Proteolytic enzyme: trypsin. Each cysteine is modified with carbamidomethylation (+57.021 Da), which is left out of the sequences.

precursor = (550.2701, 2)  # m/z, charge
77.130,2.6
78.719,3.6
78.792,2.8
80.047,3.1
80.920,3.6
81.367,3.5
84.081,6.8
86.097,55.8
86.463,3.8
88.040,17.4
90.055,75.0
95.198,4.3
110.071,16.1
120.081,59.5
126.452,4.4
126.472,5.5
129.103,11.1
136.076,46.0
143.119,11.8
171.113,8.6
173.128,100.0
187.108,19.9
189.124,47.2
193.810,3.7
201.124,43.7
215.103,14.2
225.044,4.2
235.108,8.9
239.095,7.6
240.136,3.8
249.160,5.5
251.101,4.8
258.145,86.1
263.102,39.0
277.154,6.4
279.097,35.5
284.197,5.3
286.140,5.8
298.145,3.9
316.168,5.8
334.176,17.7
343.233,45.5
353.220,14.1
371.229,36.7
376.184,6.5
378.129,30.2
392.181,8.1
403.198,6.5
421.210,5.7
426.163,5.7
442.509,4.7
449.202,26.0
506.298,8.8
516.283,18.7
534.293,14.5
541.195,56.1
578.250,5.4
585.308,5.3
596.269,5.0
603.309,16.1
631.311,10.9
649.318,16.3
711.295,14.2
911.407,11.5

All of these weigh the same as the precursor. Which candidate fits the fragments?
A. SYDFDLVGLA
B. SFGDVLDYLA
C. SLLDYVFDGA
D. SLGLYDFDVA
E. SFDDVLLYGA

D
Matched b and y fragment ions: 2 for A, 2 for B, 2 for C, 8 for D and 2 for E.

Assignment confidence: very high
Peak identities: 90.055 y1 +A; 189.124 y2 +V; 201.124 b2 +SL; 258.145 b3 +G; 371.229 b4 +L; 534.293 b5 +Y; 649.318 b6 +D; 911.407 b8 +FD; 171.113 y2-18; 286.140 y3-18; 711.295 y6-18; 240.136 b3-18; 353.220 b4-18; 516.283 b5-18; 631.311 b6-18; 173.128 a2; 343.233 a4; 506.298 a5; 187.108 internal DV-28; 215.103 internal DV; 235.108 internal DF-28; 249.160 internal LY-28; 251.101 internal YD-28; 263.102 internal DF; 277.154 internal LY; 279.097 internal YD; 284.197 internal LGL; 334.176 internal GLY; 378.129 internal DFD; 392.181 internal LYD; 426.163 internal YDF; 449.202 internal GLYD; 541.195 internal YDFD; 86.097 imm. L/I; 88.040 imm. D; 120.081 imm. F; 136.076 imm. Y